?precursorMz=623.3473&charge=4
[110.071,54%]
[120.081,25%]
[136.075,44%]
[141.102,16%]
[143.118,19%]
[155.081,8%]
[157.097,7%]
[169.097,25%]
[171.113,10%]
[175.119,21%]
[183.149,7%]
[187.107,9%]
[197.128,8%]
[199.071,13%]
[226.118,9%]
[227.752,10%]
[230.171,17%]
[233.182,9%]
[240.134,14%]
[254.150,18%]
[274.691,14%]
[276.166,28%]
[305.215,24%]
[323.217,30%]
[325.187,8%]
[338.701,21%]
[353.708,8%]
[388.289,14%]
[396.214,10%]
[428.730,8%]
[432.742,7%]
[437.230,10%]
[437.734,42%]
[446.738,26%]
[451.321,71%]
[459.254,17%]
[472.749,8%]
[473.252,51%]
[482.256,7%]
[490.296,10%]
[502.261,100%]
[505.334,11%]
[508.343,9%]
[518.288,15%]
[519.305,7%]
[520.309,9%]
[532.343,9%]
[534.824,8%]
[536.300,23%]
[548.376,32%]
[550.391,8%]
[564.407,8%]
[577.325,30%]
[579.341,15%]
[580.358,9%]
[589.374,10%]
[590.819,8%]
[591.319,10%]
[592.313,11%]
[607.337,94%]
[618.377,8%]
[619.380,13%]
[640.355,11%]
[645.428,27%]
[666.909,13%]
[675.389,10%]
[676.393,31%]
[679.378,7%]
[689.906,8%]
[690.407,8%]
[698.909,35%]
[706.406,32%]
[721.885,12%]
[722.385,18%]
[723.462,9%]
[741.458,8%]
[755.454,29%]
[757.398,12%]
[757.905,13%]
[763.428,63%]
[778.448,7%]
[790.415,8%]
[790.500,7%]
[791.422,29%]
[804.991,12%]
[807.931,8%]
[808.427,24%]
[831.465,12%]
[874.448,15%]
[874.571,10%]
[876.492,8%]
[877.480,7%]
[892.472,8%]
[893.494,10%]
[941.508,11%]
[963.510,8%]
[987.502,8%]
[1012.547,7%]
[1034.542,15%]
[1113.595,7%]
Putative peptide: (+304.21)-GSSAVGLTAYVMK(+304.21)DPETR (prob. 90%)
Error: +6.3 ppm
Share of listed intensity explained: 32%
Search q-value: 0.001
Protein: DNA replication licensing factor MCM4 (MCM4, P33991)
Position in protein: 537-554
Organism: Homo sapiens
Measured neutral mass: 2489.360 Da
Order not fixed by the main ion series: G1-S3, M12-D14, P15-E16
Peak assignments:
- 136.075: Imm-Y
- 175.119: y1
- 276.166: y2
- 305.215: cleaved tag
- 502.261: y4
- 518.288: b3-H2O
- 536.300: b3
- 579.341: a4
- 590.819: y7^2
- 591.319: y7^2+i
- 607.337: b4
- 640.355: y8^2
- 679.378: int(MK(+304.21)D)
- 706.406: b5
- 721.885: y9^2
- 722.385: y9^2+i
- 757.398: y10^2
- 757.905: y10^2+i
- 763.428: b6
- 778.448: int(VMK(+304.21)D)
- 807.931: y11^2
- 1012.547: y16-H2O^2

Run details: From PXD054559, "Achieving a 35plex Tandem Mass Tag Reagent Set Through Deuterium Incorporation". The sample was obtained from Homo sapiens. The sample: material: cells. Proteolytic enzyme: trypsin. Fragmentation type: HCD.